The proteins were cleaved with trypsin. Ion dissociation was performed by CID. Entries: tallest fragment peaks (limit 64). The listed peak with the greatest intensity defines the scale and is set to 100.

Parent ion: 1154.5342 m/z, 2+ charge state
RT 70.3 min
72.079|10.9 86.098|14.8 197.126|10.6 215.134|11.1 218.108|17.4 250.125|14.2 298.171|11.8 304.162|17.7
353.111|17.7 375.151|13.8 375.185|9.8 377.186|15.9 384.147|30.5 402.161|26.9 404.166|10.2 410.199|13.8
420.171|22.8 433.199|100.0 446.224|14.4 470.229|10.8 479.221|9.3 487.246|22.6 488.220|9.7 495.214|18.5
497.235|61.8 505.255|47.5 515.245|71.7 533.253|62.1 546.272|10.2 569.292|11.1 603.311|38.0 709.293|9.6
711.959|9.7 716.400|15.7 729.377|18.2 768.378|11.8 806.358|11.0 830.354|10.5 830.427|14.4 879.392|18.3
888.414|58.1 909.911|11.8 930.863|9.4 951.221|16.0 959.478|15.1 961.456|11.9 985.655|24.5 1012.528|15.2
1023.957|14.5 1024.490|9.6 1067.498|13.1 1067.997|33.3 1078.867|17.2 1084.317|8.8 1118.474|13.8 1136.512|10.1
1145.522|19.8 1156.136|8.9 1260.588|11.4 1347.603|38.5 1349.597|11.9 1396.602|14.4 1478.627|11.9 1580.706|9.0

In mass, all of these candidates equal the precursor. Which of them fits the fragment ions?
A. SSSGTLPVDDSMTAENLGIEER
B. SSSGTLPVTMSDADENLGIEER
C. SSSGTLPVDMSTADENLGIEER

Choose B, SSSGTLPVTMSDADENLGIEER. A count of matched b and y ions gives 13 for A, 17 for B and 14 for C.

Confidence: 99%
Peaks accounted for: 433.20 [y3], 515.25 [b6-H2O], 533.25 [b6], 888.41 [y16++], 1347.60 [y12], 603.31 [y5], 402.16 [b5-H2O], 420.17 [b5], 1145.52 [y10], 879.39 [y16-H2O++], 729.38 [b8], 304.16 [y2], 716.40 [y6], 959.48 [y8], 86.10 [immonium L/I], 830.43 [b9], 1067.50 [y20++], 1349.60 [b14], 961.46 [b10], 1478.63 [b15], 1260.59 [y11], 72.08 [immonium V]